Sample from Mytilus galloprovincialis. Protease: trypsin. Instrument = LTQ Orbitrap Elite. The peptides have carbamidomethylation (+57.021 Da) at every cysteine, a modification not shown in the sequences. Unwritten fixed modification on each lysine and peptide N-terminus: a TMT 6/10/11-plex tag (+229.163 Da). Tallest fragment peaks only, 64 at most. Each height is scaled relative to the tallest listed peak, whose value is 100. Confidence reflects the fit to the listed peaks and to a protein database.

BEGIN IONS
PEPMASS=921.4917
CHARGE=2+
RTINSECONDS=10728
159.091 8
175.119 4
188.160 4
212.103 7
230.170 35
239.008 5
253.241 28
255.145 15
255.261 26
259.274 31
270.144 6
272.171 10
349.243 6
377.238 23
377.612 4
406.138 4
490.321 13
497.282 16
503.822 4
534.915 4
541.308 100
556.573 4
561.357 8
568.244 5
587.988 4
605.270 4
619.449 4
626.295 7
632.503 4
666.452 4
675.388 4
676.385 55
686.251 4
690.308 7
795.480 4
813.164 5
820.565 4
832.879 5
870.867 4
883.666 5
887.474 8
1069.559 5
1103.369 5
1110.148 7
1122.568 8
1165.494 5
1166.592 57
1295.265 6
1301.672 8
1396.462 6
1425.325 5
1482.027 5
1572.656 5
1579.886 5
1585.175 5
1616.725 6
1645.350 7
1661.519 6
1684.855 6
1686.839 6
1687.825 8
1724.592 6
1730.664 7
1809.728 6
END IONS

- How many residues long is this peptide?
  Residues: 14.

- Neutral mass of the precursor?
  1840.969 Da, obtained as 2 × (m/z − 1.00728).

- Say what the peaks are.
  159.091 = imm(W); 175.119 = y1; 212.103 = internal-PN; 230.170 = tag ion; 255.145 = y2-NH3; 270.144 = internal-PAT; 272.171 = y2; 349.243 = a1; 377.238 = b1; 490.321 = b2; 541.308 = y5; 561.357 = b3; 626.295 = internal-PNLWD; 676.385 = b4; 887.474 = b6; 1166.592 = y10; 1301.672 = b9

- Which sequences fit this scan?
  FIADPNLWDPATPR
Assignment confidence: very strong, 99%

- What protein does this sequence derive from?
  Doublecortin domain-containing protein (MGAL_10B029054, A0A8B6DSZ8), residues 109 to 122; the same sequence is also encoded elsewhere (other genes: 1).

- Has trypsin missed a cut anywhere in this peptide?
  Zero.